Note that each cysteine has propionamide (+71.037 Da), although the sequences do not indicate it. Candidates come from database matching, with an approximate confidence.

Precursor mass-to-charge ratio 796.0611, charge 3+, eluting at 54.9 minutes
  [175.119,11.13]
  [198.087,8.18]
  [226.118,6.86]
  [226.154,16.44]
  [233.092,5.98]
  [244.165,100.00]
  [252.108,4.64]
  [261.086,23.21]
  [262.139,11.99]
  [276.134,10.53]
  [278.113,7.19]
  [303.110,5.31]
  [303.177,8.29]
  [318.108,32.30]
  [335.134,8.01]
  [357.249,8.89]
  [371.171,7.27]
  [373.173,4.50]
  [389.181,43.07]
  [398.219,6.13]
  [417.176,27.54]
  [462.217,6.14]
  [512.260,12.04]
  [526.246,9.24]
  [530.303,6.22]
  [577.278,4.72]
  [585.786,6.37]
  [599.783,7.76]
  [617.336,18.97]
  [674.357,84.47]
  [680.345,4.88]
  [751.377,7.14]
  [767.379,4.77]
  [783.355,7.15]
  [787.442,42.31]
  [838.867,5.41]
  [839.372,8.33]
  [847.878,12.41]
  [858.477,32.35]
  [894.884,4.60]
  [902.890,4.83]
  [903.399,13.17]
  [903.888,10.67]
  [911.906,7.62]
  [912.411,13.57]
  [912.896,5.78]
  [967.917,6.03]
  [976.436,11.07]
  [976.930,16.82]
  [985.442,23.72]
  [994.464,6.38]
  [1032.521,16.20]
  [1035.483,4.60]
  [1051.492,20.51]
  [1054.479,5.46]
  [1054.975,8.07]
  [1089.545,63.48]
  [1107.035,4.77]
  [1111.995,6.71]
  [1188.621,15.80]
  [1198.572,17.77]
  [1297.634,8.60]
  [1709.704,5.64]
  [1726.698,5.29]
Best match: FLHNPAADQGFVGCALGSNIQR
Est. probability: 99%
Not ruled out: -
Modifications: only the fixed ones
Calculated mass: 2385.1648 Da
Mass error: -1.4 ppm
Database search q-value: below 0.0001
Protein's organism: Bos taurus
Precursor neutral mass: 2385.161 Da
What each peak is: 674.357 = y6+ | 1089.545 = y10+ | 787.442 = y7+ | 858.477 = y8+ | 1051.492 = b10+ | 617.336 = y5+ | 1198.572 = b11+ | 1032.521 = y9+ | 1188.621 = y11+ | 512.260 = b4+ | 175.119 = y1+ | 526.246 = b10++ | 1297.634 = b12+ | 303.177 = y2+ | 599.783 = b11++ | 751.377 = b7+ | 994.464 = b9+ | 530.303 = y4+ | 398.219 = b3+ | 303.110 = int. GCA | 680.345 = b6+ | 252.108 = int. HN

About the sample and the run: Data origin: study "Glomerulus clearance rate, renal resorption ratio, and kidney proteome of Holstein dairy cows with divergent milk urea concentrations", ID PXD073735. Organism: Bos taurus. Recorded for this sample: strain: German Holstein; material: kidney cortex and medulla; medium: total mixed ration, 15% crude protein. Cleaved with trypsin. The experiment used Q Exactive HF as its mass spectrometer.